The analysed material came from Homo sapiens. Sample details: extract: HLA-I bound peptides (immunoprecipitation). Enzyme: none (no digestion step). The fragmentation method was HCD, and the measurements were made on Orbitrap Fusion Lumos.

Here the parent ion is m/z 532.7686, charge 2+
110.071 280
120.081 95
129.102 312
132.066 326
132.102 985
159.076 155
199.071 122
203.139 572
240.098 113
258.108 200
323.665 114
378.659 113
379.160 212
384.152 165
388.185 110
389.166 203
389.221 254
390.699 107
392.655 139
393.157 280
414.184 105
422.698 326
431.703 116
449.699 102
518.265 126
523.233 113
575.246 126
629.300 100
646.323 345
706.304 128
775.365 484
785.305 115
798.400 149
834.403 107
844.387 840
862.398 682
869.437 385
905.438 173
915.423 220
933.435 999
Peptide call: KLM(ox)EQESAL
Estimated confidence: very high, 99%
Mods: oxidation on M3 | Calculated monoisotopic mass: 1063.5220 Da | Cleavages seen: 6 of 8 | Species: Homo sapiens | Neutral mass: 1063.523 Da
Peak identities:
  933.435 b8
  132.102 y1
  844.387 b7-H2O
  862.398 b7
  203.139 y2
  775.365 b6
  869.437 b8-CH4SO
  646.323 b5
  422.698 b7-H2O²⁺
  389.221 b3
  915.423 b8-H2O
  258.108 int EQ
  905.438 a8
  159.076 int SA
  798.400 b7-CH4SO
  518.265 b4
  431.703 b7²⁺
  323.665 b5²⁺
  240.098 int EQ-H2O
  388.185 b6²⁺
  834.403 a7
  629.300 b5-NH3